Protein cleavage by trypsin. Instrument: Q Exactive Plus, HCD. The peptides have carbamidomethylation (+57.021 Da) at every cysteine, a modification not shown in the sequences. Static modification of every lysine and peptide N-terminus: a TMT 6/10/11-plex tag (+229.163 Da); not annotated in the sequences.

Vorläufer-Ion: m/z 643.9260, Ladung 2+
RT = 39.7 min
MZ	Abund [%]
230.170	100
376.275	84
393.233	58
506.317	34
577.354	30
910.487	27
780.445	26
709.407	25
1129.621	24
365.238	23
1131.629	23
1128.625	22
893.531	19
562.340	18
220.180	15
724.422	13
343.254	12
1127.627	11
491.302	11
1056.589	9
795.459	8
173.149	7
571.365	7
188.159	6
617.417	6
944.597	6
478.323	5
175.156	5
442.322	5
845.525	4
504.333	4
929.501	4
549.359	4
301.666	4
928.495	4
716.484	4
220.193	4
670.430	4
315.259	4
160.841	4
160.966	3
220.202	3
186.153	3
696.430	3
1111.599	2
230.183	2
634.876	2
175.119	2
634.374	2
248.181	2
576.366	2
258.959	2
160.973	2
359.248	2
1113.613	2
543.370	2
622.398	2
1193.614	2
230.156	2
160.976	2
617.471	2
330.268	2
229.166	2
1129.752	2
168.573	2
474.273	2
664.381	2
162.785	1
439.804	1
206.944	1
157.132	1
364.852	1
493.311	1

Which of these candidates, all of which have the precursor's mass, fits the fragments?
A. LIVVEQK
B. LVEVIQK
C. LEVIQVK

LVEVIQK, candidate B.

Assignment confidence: 0.99
Fragment annotation:
mz,ion
230.17,intact tag
315.26,a1
343.25,b1
359.25,y1-17
376.28,y1
442.32,b2
504.33,y2
543.37,a3
571.37,b3
617.42,y3
670.43,b4
716.48,y4
845.53,y5
944.60,y6
Likely also present: YLAFADK (2+, m/z 643.38): y2 491.30, b2 506.32, y3 562.34, b3 577.35, y4 709.41, b4 724.42, y5 780.45, b5 795.46, y6 893.53, b6 910.49